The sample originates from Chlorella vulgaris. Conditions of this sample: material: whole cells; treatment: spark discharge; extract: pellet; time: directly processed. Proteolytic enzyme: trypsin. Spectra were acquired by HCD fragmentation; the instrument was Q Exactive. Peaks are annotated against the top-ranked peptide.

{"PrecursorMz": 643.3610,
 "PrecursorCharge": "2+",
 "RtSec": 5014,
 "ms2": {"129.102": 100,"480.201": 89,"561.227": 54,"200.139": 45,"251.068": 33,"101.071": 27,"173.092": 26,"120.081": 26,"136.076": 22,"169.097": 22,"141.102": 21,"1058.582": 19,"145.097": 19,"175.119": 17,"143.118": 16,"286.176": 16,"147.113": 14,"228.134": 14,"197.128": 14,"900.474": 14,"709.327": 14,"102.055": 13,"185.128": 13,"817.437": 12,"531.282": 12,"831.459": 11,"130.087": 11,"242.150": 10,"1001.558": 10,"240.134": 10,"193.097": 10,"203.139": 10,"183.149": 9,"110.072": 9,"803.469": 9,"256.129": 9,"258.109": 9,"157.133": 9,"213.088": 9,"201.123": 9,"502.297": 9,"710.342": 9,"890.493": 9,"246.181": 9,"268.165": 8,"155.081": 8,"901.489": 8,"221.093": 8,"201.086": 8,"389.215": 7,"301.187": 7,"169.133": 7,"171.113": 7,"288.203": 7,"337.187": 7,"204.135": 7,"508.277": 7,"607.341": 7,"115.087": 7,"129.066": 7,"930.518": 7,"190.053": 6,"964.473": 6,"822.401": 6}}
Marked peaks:
120.081: imm F
129.102: a1
130.087: y1-NH3
147.113: y1
200.139: a2
228.134: b2
240.134: internal-APA
246.181: y2
256.129: internal-PAS
508.277: y4
607.341: y5
803.469: y7
890.493: y8
1058.582: y10
Proposed sequence: [+57.0215]-VAPASPVVFDVK (70%)
Neutral mass: 1284.707 Da